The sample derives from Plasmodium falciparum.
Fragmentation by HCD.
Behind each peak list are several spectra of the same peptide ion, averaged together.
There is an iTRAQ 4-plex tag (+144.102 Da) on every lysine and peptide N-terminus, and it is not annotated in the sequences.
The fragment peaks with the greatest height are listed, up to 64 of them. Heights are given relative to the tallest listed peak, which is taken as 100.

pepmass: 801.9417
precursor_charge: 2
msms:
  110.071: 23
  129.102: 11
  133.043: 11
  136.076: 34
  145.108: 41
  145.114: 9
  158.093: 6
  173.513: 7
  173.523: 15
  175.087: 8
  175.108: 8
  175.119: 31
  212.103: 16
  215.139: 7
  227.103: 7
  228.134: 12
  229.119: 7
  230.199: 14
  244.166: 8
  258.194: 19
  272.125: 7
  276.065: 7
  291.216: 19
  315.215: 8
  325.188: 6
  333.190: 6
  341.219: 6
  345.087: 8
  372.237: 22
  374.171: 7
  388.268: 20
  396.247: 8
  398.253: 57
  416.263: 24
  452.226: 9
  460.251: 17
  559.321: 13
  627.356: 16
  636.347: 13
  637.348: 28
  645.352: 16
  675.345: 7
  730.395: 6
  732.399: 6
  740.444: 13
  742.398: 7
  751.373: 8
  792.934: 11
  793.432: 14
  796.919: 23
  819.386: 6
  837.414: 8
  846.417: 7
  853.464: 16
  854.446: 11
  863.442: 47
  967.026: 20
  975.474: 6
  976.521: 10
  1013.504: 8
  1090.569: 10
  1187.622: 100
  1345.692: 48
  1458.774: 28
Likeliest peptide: IGTPNLPEFW(ox)LR (0.99)
Modifications: oxidation on W10 | Formula: C73[13C]3H115N18[15N]O19 | Order not shown by the fragments: P7-E8, F9-L11
Annotation: 1187.622 [y9], 398.253 [b3-18], 1345.692 [y11], 863.442 [y6], 145.108 [cleaved tag], 175.119 [y1], 637.348 [y4], 416.263 [b3], 388.268 [a3], 258.194 [b1], 627.356 [b5], 212.103 [PN internal], 793.432 [prec-17^2+], 230.199 [a1], 740.444 [b6], 228.134 [NL internal], 792.934 [prec-18^2+], 1090.569 [y8], 976.521 [y7], 315.215 [b2], 846.417 [y6-17], 227.103 [PE internal], 374.171 [PEF internal], 158.093 [y1-17], 325.188 [PNL internal]